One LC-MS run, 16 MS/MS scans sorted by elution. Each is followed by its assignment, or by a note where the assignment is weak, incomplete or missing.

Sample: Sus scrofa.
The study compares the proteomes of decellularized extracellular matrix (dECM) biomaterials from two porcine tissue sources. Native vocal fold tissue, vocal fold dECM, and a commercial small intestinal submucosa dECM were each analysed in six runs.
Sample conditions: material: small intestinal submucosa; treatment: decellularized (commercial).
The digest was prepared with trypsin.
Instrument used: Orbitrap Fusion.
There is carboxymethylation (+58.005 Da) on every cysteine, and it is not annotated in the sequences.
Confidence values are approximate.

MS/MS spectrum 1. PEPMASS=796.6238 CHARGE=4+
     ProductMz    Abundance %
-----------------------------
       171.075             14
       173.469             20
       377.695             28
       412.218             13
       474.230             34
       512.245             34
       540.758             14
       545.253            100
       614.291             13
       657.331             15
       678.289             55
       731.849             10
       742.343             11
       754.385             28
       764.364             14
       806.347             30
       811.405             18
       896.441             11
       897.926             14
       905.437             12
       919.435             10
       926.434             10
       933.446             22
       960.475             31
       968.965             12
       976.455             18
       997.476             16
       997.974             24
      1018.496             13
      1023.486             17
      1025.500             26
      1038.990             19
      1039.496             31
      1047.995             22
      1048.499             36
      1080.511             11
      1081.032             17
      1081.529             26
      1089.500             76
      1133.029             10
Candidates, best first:
  GGAGPP[+15.9949]GPEGGKGPAGPP[+15.9949]GPP[+15.9949]GAAGTP[+15.9949]GLQGM[+15.9949]P[+15.9949]GER	0.25
Assignments:
mz,ion
171.075,int(P[+15.9949]G)
412.218,int(P[+15.9949]GLQ)
474.230,y4
545.253,y10^2
614.291,y6-64
678.289,y6
764.364,b19^2
806.347,y7
897.926,b22^2
919.435,y8
933.446,b23^2
968.965,b24^2
976.455,y9
997.476,b25^2
997.974,b25^2 13C
1025.500,y10-64
1038.990,b26-18^2
1039.496,b26-17^2
1047.995,b26^2
1048.499,b26^2 13C
1089.500,y10
1133.029,b28^2

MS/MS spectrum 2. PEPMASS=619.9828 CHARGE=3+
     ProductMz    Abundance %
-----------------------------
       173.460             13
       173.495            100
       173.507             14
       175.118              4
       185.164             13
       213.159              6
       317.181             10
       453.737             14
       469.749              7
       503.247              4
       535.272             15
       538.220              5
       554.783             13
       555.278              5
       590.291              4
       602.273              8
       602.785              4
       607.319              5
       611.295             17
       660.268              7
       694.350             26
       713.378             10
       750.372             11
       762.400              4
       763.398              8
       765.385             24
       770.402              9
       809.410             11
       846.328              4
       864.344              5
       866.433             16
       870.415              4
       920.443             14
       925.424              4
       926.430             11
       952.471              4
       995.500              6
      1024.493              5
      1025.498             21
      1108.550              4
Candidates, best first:
  VGPP[+15.9949]GPTGAP[+15.9949]GPAGPLGEP[+15.9949]GK	0.35
Assignments:
mz,ion
317.181,y3
469.749,y10^2
503.247,y5
554.783,y12^2
713.378,y7
750.372,b9
770.402,y8
920.443,b11
995.500,y11
1108.550,y12

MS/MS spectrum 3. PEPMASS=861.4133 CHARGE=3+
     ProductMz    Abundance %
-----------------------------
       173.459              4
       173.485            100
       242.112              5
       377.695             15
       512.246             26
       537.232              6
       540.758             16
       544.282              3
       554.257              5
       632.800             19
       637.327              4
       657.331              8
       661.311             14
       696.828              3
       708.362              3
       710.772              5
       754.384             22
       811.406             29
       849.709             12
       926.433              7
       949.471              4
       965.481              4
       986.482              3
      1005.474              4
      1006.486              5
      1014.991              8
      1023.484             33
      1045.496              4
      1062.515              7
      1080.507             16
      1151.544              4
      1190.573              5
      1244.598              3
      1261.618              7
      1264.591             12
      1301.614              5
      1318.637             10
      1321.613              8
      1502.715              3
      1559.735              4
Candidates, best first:
  GDPGISGTP[+15.9949]GAPGLP[+15.9949]GPKGSVGGM[+15.9949]GLP[+15.9949]GM	0.15
  GDPGISGTP[+15.9949]GAPGLP[+15.9949]GP[+15.9949]KGSVGGMGLP[+15.9949]GM	0.10
The peaks do not settle the modification site.
Assignments, taking the likeliest candidate:
mz,ion
242.112,a3
926.433,b11
949.471,y21^2
1005.474,b12-18
1023.484,b12
1080.507,b13

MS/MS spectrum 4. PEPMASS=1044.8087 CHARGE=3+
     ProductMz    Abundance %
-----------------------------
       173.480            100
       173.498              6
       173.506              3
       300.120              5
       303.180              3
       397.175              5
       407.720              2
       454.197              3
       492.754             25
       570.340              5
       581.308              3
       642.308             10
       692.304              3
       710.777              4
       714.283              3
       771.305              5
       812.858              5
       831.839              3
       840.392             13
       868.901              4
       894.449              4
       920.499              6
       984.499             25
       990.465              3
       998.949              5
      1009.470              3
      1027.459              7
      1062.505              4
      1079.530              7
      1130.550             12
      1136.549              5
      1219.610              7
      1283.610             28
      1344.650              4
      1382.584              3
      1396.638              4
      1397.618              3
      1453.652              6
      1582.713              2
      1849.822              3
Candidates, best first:
  GPQGLQGQQGGAGP[+15.9949]M[+15.9949]GPP[+15.9949]GEP[+15.9949]GEP[+15.9949]GP[+15.9949]MGPIGAR	0.40
Assignments:
mz,ion
300.120,int(P[+15.9949]GE)
303.180,y3
397.175,int(PP[+15.9949]GE)
407.720,y8^2
492.754,y10^2
570.340,y6
581.308,b6
642.308,y13^2
840.392,y17^2
868.901,y18^2
894.449,b9
984.499,y10
998.949,y20^2
1027.459,y21^2
1062.505,b12-17
1079.530,b12
1136.549,b13
1283.610,y13
1396.638,b15
1453.652,b16
1582.713,y16
1849.822,b20

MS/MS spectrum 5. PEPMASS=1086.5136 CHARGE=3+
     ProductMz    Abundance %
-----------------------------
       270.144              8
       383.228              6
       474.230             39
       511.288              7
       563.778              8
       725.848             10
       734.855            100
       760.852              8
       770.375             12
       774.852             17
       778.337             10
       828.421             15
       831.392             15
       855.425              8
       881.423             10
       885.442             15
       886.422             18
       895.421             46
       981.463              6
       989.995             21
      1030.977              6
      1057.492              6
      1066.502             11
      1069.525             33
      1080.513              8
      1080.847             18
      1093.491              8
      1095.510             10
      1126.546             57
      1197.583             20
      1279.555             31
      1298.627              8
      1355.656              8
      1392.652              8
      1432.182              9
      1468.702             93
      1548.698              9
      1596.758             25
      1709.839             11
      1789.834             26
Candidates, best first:
  GPSGPP[+15.9949]GP[+15.9949]DGNKGEP[+15.9949]GVLGAP[+15.9949]GTAGPSGPSGLP[+15.9949]GER	0.10
  GPSGP[+15.9949]P[+15.9949]GPDGNKGEP[+15.9949]GVLGAP[+15.9949]GTAGPSGPSGLP[+15.9949]GER	0.10
  GP[+15.9949]SGPP[+15.9949]GPDGNKGEP[+15.9949]GVLGAP[+15.9949]GTAGPSGPSGLP[+15.9949]GER	0.10
The peaks do not settle the modification site.
Assignments, taking the likeliest candidate:
mz,ion
270.144,int(P[+15.9949]GV)
383.228,int(P[+15.9949]GVL)
474.230,y4
511.288,int(P[+15.9949]GVLGA)
563.778,y12^2
725.848,y16-18^2
734.855,y16^2
770.375,y17^2
774.852,b17^2
828.421,y8
831.392,b18^2
855.425,y19^2
885.442,y9
886.422,b20-18^2
895.421,b20^2
989.995,y22^2
1030.977,b23^2
1057.492,b24-18^2
1066.502,b24^2
1069.525,y11
1080.513,precursor-18^3
1080.847,precursor-17^3
1093.491,b12
1126.546,y12
1197.583,y13
1279.555,b14
1298.627,y14
1355.656,y15
1392.652,b32^2
1468.702,y16
1548.698,b17
1596.758,y18
1709.839,y19
1789.834,b20

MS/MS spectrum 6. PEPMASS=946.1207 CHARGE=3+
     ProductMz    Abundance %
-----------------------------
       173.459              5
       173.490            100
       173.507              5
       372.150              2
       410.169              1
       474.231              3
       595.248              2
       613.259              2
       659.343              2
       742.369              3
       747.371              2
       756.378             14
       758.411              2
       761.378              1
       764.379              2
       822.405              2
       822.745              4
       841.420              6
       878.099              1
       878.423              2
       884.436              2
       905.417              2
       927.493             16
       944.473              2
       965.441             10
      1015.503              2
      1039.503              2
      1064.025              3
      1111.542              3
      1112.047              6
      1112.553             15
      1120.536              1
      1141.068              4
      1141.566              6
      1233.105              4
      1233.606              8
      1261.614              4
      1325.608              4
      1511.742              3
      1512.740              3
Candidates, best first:
  GEQGP[+15.9949]AGPP[+15.9949]GFQGLP[+15.9949]GPAGTAGEVGKP[+15.9949]GER	0.35
Assignments:
mz,ion
372.150,b4
474.231,y4
595.248,b7-18
613.259,b7
659.343,y6
747.371,y16-18^2
756.378,y16^2
758.411,y7
841.420,y18^2
944.473,y9
1015.503,y10
1064.025,y22^2
1112.553,y23^2
1141.068,y24^2
1141.566,y24^2 13C
1233.105,y26^2
1233.606,y26^2 13C
1261.614,y27^2
1325.608,b14
1511.742,y16
1512.740,y16 13C

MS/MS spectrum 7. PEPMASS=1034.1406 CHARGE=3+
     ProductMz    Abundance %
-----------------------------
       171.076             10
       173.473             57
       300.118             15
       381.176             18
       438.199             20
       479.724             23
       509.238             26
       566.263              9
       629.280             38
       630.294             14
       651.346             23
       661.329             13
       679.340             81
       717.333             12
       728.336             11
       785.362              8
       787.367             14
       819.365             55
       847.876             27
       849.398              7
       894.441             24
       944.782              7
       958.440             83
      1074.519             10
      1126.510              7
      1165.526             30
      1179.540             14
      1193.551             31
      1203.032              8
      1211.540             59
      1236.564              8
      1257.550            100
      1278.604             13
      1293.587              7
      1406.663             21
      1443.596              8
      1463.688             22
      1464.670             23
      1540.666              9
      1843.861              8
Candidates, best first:
  GLP[+15.9949]GPP[+15.9949]GAP[+15.9949]GPQGFQGPPGEP[+15.9949]GEP[+15.9949]GASGPM[+15.9949]GPR	0.20
  GLP[+15.9949]GPP[+15.9949]GAP[+15.9949]GPQGFQGPPGEP[+15.9949]GEP[+15.9949]GASGP[+15.9949]MGPR	0.10
  GLP[+15.9949]GPP[+15.9949]GAP[+15.9949]GPQGFQGPPGEP[+15.9949]GEP[+15.9949]GASGPMGP[+15.9949]R	0.10
The peaks do not settle the modification site.
Assignments, taking the likeliest candidate:
mz,ion
171.076,int(P[+15.9949]G)
300.118,int(GEP[+15.9949])
381.176,int(P[+15.9949]GPP[+15.9949])
438.199,int(P[+15.9949]GPP[+15.9949]G)
479.724,y10^2
509.238,int(P[+15.9949]GPP[+15.9949]GA)
629.280,y13^2
630.294,y6
651.346,a8
661.329,b8-18
679.340,b8
717.333,y7
787.367,y17-64^2
819.365,y17^2
847.876,y18^2
894.441,y10-64
958.440,y10
1074.519,b12
1126.510,y23^2
1179.540,y25-64^2
1193.551,y13-64
1203.032,y25-17^2
1211.540,y25^2
1257.550,y13
1278.604,b14
1406.663,b15
1463.688,b16
1540.666,y16
1843.861,b20

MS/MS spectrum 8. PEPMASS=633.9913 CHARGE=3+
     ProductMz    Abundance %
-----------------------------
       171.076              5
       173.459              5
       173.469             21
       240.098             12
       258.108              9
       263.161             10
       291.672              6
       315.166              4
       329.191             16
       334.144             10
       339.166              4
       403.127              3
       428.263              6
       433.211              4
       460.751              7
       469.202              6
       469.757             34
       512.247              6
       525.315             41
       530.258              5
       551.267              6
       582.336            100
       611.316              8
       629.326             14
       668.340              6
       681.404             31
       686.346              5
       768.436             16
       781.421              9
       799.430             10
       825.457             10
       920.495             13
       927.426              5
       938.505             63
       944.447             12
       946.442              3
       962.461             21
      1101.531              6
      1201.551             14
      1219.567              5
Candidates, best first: unknown

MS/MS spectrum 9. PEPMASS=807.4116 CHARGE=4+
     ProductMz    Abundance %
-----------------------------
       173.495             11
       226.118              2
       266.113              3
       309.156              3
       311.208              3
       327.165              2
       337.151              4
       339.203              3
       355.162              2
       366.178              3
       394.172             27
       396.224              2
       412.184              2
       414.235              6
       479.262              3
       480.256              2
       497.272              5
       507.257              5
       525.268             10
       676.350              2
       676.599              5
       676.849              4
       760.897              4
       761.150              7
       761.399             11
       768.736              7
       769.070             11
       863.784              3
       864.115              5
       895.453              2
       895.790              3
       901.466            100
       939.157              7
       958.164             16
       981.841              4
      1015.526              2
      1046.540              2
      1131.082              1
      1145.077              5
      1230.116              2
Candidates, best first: unknown

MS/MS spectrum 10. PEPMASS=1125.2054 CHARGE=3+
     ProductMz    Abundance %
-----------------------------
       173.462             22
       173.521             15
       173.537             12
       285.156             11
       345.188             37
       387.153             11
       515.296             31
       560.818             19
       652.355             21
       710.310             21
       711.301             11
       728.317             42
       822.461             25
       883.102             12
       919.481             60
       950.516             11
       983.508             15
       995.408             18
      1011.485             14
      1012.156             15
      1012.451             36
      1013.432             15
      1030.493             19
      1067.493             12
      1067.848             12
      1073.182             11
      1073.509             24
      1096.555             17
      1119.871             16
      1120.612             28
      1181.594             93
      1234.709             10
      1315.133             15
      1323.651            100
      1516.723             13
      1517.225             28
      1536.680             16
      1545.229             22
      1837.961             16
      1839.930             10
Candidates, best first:
  GVQGP[+15.9949]SGEP[+15.9949]GNP[+15.9949]GPEGAP[+15.9949]GTEGFIGLQGLHGLP[+15.9949]GR	0.35
Assignments:
mz,ion
285.156,b3
345.188,y3
387.153,int(P[+15.9949]SGE)
515.296,y5
560.818,y11^2
652.355,y6
710.310,b8-18
711.301,b8-17
728.317,b8
822.461,y8
919.481,y18^2
950.516,y9
983.508,y20^2
995.408,b11-17
1012.451,b11
1030.493,y32^3
1073.182,y33^3
1073.509,y33^3 13C
1096.555,y22^2
1120.612,y11
1181.594,y24^2
1315.133,y27-17^2
1323.651,y27^2
1516.723,y31^2
1517.225,y31^2 13C
1536.680,b17
1545.229,y32^2
1837.961,y18

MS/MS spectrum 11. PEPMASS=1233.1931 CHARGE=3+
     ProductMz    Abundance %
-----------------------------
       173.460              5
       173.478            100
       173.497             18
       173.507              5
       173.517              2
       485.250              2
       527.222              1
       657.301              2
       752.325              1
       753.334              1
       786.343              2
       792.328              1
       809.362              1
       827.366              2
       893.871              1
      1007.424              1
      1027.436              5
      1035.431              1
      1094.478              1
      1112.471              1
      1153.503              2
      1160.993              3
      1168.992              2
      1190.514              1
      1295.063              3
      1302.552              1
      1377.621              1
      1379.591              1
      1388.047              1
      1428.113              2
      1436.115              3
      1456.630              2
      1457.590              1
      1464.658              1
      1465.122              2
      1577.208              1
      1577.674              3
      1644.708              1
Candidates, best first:
  GSQGSQGPAGPP[+15.9949]GP[+15.9949]PGP[+15.9949]PGP[+15.9949]P[+15.9949]GPSGGGYDFGYEGDFYR	0.20
  GSQGSQGPAGP[+15.9949]PGP[+15.9949]PGP[+15.9949]PGP[+15.9949]P[+15.9949]GPSGGGYDFGYEGDFYR	0.05
The peaks do not settle the modification site.
Assignments, taking the likeliest candidate:
mz,ion
485.250,y3
527.222,b6-18
657.301,y5
786.343,y6
809.362,b10-18
827.366,b10
893.871,y16^2
1035.431,y19^2
1112.471,y21^2
1153.503,y9
1168.992,y22^2
1190.514,b14-17
1302.552,y25^2
1436.115,y28^2

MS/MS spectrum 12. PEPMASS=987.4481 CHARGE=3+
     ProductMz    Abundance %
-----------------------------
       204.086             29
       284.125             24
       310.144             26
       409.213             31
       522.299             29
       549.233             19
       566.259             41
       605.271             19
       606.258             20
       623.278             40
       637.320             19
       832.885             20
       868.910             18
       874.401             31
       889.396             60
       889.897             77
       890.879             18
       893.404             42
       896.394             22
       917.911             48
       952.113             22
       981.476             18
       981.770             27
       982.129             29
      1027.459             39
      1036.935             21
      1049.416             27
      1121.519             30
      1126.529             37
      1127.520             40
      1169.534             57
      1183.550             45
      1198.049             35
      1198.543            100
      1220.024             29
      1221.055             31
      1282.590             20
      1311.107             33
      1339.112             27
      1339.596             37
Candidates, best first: unidentified

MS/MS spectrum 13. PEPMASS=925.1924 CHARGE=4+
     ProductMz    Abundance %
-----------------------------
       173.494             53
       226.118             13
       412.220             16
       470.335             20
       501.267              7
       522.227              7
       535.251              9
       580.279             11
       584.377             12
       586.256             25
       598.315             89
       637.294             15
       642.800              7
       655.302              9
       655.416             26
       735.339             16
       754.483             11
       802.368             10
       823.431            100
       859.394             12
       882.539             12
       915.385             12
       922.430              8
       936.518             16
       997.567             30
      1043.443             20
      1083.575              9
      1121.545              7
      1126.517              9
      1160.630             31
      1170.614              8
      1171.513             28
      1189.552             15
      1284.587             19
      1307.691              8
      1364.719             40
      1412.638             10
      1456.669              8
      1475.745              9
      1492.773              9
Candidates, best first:
  TGDAGPVGPP[+15.9949]GPP[+15.9949]GP[+15.9949]PGPP[+15.9949]GPPSGGFDFSFLPQPPQEK	0.20
  TGDAGPVGPP[+15.9949]GP[+15.9949]PGPP[+15.9949]GPP[+15.9949]GPPSGGFDFSFLPQPPQEK	0.15
The peaks do not settle the modification site.
Assignments, taking the likeliest candidate:
mz,ion
226.118,int(PQ)
412.220,y7^2
501.267,y4
535.251,int(PP[+15.9949]GPP[+15.9949]G)
580.279,b7-18
598.315,y5
637.294,b8-18
655.302,b8
823.431,y7
922.430,b11
936.518,y8
1083.575,y9
1121.545,y21^2
1170.614,y10
1189.552,b14
1284.587,b15-18
1456.669,b17

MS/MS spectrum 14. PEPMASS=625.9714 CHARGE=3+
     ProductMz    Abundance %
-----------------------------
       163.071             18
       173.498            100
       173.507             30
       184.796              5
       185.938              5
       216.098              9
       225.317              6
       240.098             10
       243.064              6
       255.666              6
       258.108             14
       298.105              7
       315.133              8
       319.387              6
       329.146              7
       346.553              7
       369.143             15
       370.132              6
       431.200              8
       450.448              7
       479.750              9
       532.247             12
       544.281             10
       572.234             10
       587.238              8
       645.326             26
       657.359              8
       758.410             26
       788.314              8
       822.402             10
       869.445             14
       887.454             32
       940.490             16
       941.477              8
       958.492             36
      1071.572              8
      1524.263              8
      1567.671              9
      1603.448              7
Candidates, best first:
  TPM[+31.9898]GLLLEALGQEQEAGS	0.35
Assignments:
mz,ion
163.071,y2
216.098,y3-18
240.098,int(EAG-18)
258.108,int(EAG)
329.146,int(QEA)
532.247,b5
544.281,int(PM[+31.9898]GLL)
645.326,b6
657.359,int(PM[+31.9898]GLLL)
758.410,b7
869.445,b8-18
887.454,b8
958.492,b9
1071.572,b10

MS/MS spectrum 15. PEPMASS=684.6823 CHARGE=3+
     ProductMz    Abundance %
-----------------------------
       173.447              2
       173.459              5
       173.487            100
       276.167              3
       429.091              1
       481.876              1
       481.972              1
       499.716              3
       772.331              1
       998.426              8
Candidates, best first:
  AVITSLLDQIPEM[+31.9898]FADTR	0.35
Assignments:
mz,ion
276.167,y2
499.716,y8^2
772.331,y6
998.426,y8

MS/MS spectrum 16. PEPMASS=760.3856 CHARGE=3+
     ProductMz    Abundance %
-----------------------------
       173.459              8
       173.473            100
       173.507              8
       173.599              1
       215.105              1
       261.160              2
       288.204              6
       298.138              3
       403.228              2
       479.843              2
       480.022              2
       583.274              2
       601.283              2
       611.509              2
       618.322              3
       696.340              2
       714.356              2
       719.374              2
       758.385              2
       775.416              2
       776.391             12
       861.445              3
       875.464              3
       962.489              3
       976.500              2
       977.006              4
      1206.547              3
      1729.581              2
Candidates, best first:
  DSLADVIFLVDESVGTSQN[+0.9840]LR	0.98
Mods: deamidation on N19; Monoisotopic mass: 2278.1329 Da; Precursor error: +0.9 ppm
Assignments:
mz,ion
288.204,y2
298.138,b3-18
403.228,y3
583.274,b6-18
601.283,b6
618.322,y5
714.356,b7
719.374,y6
758.385,y7-18
776.391,y7
861.445,b8
875.464,y8
962.489,y9
1206.547,y11